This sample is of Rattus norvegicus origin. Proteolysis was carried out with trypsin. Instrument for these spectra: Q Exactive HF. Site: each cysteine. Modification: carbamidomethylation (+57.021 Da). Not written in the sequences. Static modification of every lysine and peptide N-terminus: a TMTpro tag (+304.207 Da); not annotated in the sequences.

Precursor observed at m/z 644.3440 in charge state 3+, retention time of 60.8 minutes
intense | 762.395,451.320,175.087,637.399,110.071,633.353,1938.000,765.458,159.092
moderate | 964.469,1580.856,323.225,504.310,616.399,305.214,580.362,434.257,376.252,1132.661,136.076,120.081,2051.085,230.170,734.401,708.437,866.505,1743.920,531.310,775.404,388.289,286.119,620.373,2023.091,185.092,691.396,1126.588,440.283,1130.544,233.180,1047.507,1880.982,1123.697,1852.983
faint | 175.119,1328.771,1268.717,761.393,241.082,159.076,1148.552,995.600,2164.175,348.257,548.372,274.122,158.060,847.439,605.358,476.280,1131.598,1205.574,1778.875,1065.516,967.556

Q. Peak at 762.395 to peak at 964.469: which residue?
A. Here the gap is 202.074, a match for tryptophan (W) with oxidation with its residue mass of 202.074.

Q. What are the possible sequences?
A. AQEEW(+15.99)TTGAWK 0.90

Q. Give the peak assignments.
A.
159.076 → internal-TG
159.092 → imm(W)
305.214 → intact tag
348.257 → a1
376.252 → b1
451.320 → y1
504.310 → b2
605.358 → a3
620.373 → y2-NH3
633.353 → b3
637.399 → y2
708.437 → y3
734.401 → a4
762.395 → b4
765.458 → y4
866.505 → y5
964.469 → b5
967.556 → y6
1047.507 → b6-H2O
1065.516 → b6
1148.552 → b7-H2O
1205.574 → b8-H2O

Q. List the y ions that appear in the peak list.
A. y1, y2, y3, y4, y5 and y6.

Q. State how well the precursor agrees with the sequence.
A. Error in ppm: +1.0 (calculated m/z 644.3433).

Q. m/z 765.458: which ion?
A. It is y4 at m/z 765.458: the last 4 residues (GAWK), charge 1+.

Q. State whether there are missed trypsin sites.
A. No site was missed.